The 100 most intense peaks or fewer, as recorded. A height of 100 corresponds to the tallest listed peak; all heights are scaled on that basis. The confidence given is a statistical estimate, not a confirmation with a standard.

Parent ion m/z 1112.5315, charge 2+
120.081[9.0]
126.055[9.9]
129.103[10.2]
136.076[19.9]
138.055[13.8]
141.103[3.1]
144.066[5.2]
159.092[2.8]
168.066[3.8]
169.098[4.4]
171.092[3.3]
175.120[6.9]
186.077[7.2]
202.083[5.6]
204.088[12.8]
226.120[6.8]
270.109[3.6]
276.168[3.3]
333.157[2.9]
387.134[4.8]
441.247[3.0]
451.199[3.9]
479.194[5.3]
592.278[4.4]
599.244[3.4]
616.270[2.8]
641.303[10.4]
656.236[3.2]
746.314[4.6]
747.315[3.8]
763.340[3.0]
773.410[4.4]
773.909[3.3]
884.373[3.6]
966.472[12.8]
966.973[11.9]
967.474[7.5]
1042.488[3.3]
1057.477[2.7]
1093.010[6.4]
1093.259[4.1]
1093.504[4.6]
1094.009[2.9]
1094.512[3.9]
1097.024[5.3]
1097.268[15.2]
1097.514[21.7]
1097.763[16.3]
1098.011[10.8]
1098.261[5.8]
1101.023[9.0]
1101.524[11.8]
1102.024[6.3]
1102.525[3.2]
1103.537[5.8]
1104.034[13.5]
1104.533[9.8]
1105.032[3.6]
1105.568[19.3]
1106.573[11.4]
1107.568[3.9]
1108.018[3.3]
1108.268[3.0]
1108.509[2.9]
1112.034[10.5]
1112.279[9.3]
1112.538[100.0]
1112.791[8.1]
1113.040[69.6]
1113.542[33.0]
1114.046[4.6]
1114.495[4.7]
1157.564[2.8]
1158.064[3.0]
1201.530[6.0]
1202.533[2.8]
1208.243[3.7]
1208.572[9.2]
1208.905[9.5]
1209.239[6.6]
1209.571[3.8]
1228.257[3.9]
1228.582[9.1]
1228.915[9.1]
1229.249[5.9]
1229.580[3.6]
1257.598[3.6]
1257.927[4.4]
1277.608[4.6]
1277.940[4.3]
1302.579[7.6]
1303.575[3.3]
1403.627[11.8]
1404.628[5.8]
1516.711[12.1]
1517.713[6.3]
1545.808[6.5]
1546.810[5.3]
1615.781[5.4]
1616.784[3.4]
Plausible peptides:
  QFGYLVLTTSGGIMDHEEAR (0.90)
Molecular formula: C97H150N26O32S; Calculated monoisotopic mass: 2223.0630 Da; Mass error: -6.5 ppm; Bonds covered: 10 of 19; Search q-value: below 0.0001; Source protein: Ribosomal protein S15A (RpS15A, Q5UAM7); Location: 97-116; Taxon: Bombyx mori; Measured neutral mass: 2223.048 Da; Order taken from the database: Q1-G3, Y4-L5, G12-D15, H16-A19
Identified fragments:
175.120 → y1
641.303 → y5
1057.477 → y9
1114.495 → y10
1201.530 → y11
1302.579 → y12
1403.627 → y13
1516.711 → y14
1615.781 → y15
333.157 → b3
966.472 → y18-17^2
479.194 → b4-17
592.278 → b5-17
1103.537 → prec-18^2
1104.034 → prec-17^2
1112.538 → prec^2
202.083 → internal-SGG
120.081 → immonium F
136.076 → immonium Y
966.973 → y18-17^2 M+1
967.474 → y18-17^2 M+2
1104.533 → prec-17^2 M+1
1105.032 → prec-17^2 M+2
1113.040 → prec^2 M+1
1113.542 → prec^2 M+2
1114.046 → prec^2 M+3
1202.533 → y11 M+1
1303.575 → y12 M+1
1404.628 → y13 M+1
1517.713 → y14 M+1
1616.784 → y15 M+1

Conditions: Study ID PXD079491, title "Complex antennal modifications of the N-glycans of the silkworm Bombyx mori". Species: Bombyx mori. Recorded for this sample: extract: HILIC glycopeptide enrichment, trypsin in-solution digest. The peptides come from proteins digested with trypsin. Acquisition details: instrument Q Exactive HF, fragmentation HCD.